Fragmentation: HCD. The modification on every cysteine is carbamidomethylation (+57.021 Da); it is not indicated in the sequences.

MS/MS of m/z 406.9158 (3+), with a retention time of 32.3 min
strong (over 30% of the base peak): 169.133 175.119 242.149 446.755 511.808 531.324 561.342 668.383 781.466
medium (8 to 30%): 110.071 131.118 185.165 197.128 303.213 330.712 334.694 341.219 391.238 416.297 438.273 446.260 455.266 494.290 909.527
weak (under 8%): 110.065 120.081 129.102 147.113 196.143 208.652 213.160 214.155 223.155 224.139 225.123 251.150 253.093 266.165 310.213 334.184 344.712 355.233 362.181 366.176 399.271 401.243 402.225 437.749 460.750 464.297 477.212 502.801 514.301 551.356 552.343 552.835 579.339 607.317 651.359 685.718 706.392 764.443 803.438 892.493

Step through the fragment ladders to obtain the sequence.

The precursor's neutral mass is 1217.726 Da, given m/z 406.9158 and charge 3+.

We read the y series from the C-terminus, starting from water plus a proton (19.018):
y1 175.119: +156.101 = R
y2 303.213: +128.094 = K
y3 416.297: +113.084 = L/I
y4 531.324: +115.027 = D
y5 668.383: +137.059 = H
y6 781.466: +113.083 = L/I
y7 909.527: +128.061 = Q
Difference between MH+ and the last y ion: 309.21 = residues not identified by this step

b ions in order from the N-terminus, measured from a proton (1.007):
b2 197.128: +196.121 = a gap that may be P + V (this step gives no order)
b3 310.213: +113.085 = L/I
b4 438.273: +128.060 = Q
b5 551.356: +113.083 = L/I
b7 803.438: +252.082 = a gap that may be D + H (this step gives no order)
Taking water and the last b ion from MH+ leaves 397.28 = residues not identified by this step

The steps fix <196.121>LQLHDLKR, where a mass stands for residues that they leave open. Read L as L or I.

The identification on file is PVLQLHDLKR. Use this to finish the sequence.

PV accounts for the 196.121 gap (calc. 196.121).
Peptide mass: 1217.724 Da (calculated).

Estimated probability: 99%
Labelled peaks: 110.071 immonium H, 169.133 a2, 175.119 y1, 185.165 int. VL-CO, 197.128 b2, 208.652 y3^2, 213.160 int. VL, 214.155 int. LQ-CO, 223.155 int. LH-CO, 242.149 int. LQ, 251.150 int. LH, 253.093 int. HD, 266.165 y4^2, 303.213 y2, 310.213 b3, 334.694 y5^2, 341.219 int. VLQ, 344.712 b6^2, 355.233 int. LQL, 366.176 int. LHD, 391.238 y6^2, 399.271 y3-NH3, 401.243 p-NH3^3, 402.225 b7^2, 416.297 y3, 438.273 b4, 446.260 y7-H2O^2, 446.755 y7-NH3^2, 455.266 y7^2, 502.801 y8-H2O^2, 511.808 y8^2, 514.301 y4-NH3, 531.324 y4, 551.356 b5, 552.343 y9-H2O^2, 552.835 y9-NH3^2, 561.342 y9^2, 651.359 y5-NH3, 668.383 y5, 764.443 y6-NH3, 781.466 y6, 803.438 b7, 892.493 y7-NH3, 909.527 y7